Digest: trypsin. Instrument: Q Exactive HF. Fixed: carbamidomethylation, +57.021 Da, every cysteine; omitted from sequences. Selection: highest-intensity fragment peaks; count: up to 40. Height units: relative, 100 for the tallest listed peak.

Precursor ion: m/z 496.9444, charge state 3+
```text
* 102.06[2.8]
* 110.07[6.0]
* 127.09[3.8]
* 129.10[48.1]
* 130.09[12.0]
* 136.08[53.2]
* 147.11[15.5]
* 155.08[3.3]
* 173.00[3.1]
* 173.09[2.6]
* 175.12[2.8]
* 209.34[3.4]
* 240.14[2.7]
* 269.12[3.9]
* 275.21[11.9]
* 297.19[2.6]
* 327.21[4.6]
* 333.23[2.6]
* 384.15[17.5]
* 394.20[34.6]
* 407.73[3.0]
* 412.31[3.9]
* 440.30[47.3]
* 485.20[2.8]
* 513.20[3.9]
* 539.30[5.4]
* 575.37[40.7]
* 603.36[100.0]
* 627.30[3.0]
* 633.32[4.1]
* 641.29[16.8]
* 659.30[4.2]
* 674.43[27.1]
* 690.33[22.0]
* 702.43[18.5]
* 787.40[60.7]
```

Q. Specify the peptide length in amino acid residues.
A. Length: 13 residues.

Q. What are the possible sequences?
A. RAVLYVPGNDEKK
Confidence in the match: 99%
Runners-up: n/a

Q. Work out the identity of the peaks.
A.
102.06  Imm-E
127.09  internal PG-CO
129.10  y1-H2O+
130.09  y1-NH3+
136.08  Imm-Y
147.11  y1+
155.08  internal PG
269.12  internal PGN
275.21  y2+
327.21  b3+
384.15  internal PGND
394.20  y7++
412.31  a4+
440.30  b4+
513.20  internal PGNDE
575.37  a5+
603.36  b5+
633.32  y5+
641.29  internal PGNDEK
674.43  a6+
690.33  y6+
702.43  b6+
787.40  y7+

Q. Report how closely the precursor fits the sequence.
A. The calculated m/z comes out at 496.9438, for an error of +1.2 ppm.

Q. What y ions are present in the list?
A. y1, y2, y5, y6 and y7.

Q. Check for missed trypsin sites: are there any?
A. Yes, 2; the enzyme did not cut after R1 and K12.